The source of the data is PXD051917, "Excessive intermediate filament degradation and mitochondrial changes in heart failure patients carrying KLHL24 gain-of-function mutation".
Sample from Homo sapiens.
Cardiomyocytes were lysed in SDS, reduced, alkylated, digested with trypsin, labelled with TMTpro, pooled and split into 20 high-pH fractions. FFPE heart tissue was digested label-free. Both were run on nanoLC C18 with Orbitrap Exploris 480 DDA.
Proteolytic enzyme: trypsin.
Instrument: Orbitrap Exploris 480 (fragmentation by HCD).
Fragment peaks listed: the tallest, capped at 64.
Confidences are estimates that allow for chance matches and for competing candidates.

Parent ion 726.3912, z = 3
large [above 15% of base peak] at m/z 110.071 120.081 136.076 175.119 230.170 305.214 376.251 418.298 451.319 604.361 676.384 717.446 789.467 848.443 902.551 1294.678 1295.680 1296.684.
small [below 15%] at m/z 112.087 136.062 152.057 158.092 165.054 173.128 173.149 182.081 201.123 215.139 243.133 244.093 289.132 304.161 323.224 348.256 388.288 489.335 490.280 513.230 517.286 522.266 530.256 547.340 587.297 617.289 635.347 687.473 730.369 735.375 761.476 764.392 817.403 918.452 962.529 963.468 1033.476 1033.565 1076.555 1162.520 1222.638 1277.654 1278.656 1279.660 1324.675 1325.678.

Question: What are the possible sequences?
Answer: [TMTpro]-LEELILEDTSLSPEER
Confidence: 0.99

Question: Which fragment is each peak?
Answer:
* 112.087 = Imm-R-NH3
* 158.092 = y1-NH3
* 175.119 = y1
* 304.161 = y2
* 305.214 = cleaved tag
* 418.298 = b1
* 513.230 = y4-NH3
* 530.256 = y4
* 547.340 = b2
* 617.289 = y5
* 676.384 = b3
* 730.369 = y6
* 761.476 = a4
* 789.467 = b4
* 817.403 = y7
* 902.551 = b5
* 918.452 = y8
* 1033.476 = y9
* 1162.520 = y10
Probable co-eluting peptide: [TMTpro]-AIDLMNALMR [z=2] - b2 489.335, y4 490.280, b3 604.361, b4 717.446, y7 848.443, b6 962.529, y8 963.468, b7 1033.565, y9 1076.555